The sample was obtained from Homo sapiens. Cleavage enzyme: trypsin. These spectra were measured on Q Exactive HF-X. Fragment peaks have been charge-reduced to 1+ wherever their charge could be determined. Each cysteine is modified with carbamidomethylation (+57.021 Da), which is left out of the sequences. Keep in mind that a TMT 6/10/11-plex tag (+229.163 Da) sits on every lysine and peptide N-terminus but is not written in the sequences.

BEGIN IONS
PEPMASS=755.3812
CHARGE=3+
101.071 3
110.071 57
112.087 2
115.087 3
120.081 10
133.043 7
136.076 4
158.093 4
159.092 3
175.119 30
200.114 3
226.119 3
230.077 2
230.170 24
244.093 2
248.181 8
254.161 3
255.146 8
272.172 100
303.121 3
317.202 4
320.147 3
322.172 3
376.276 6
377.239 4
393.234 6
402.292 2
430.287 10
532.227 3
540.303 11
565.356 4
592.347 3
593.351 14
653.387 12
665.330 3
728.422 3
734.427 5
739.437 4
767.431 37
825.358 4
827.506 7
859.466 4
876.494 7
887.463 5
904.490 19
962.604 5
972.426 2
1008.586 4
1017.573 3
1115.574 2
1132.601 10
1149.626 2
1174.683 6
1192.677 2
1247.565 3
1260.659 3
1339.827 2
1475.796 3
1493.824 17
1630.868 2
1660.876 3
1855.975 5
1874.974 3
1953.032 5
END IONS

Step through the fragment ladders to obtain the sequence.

Taking the precursor at m/z 755.3812 with its charge of 3+, we get a neutral mass of 2263.122 Da.

y ladder, starting at 19.018 for water plus a proton, read from the C-terminus:
y1 175.119: +156.101 = R
y2 272.172: +97.053 = P
y? 1247.565: +975.393 = an open gap
Spacing between the final y ion and MH+: 1016.56 = an open gap

b series, read from the N-terminus, starting from a proton (1.007):
b1 393.234: +392.227 = Y with the terminal +229.16
b2 540.303: +147.069 = F
b3 653.387: +113.084 = L/I
b4 767.431: +114.044 = N
b5 904.490: +137.059 = H
b6 1017.573: +113.083 = L/I
b7 1132.601: +115.028 = D
b8 1260.659: +128.058 = Q

Given the precursor mass, the b ion at 1260.659 and the y ion at 272.172 break bonds that are 732.31 apart: an open gap

Sequence with mass gaps: YFLNHLDQ[gap 732.31]PR. I and L are not distinguished.

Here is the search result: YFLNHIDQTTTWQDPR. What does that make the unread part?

The gap of 732.31 is TTTWQD, calculated 732.308.
Calculated mass 2263.122 Da; observed 2263.122 Da.

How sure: 0.99
Labelled peaks: 272.172 y2, 110.071 immonium H, 767.431 b4, 175.119 y1, 230.170 tag ion, 904.490 b5, 653.387 b3, 540.303 b2, 1132.601 b7, 120.081 immonium F, 255.146 y2-NH3, 876.494 a5, 393.234 b1, 887.463 b5-NH3, 158.093 y1-NH3, 136.076 immonium Y, 739.437 a4, 1260.659 b8, 159.092 immonium W, 101.071 immonium Q, 1247.565 y10, 254.161 y2-H2O, 1017.573 b6, 112.087 immonium R-NH3, 1115.574 b7-NH3, 244.093 internal-DQ